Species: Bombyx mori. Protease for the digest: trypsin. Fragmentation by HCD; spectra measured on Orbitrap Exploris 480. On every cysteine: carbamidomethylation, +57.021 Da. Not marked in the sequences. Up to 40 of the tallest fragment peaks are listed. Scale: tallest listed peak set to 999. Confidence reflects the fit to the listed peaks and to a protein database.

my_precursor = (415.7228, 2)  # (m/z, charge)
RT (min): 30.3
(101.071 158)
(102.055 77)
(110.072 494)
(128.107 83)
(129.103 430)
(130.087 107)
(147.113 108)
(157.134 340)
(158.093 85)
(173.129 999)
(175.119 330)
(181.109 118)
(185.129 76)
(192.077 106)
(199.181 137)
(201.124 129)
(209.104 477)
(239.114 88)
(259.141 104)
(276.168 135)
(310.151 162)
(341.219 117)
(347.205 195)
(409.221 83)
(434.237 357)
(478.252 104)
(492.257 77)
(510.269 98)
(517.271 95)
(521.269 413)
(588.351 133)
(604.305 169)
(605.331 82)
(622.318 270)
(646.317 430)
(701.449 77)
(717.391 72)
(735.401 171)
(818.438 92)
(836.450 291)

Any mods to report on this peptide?
The answer is no.

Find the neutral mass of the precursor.
Computed: 829.431 Da. Method: (m/z − 1.00728) × 2.

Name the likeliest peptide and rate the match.
ALEENVR (0.85); else anything else (0.15)

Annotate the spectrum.
E immonium 102.06, a2+ 157.13, y1-NH3+ 158.09, y1+ 175.12, b2+ 185.13, y4++ 259.14, y4+ 517.27, y5+ 646.32
Likely interfering peptide: TVAHTLTSSATR (3+, m/z 415.56): b2+ 201.12, y2+ 276.17, y3+ 347.21, b4+ 409.22, y4+ 434.24, b5+ 510.27, y5+ 521.27, y6+ 622.32, y7+ 735.40, y8+ 836.45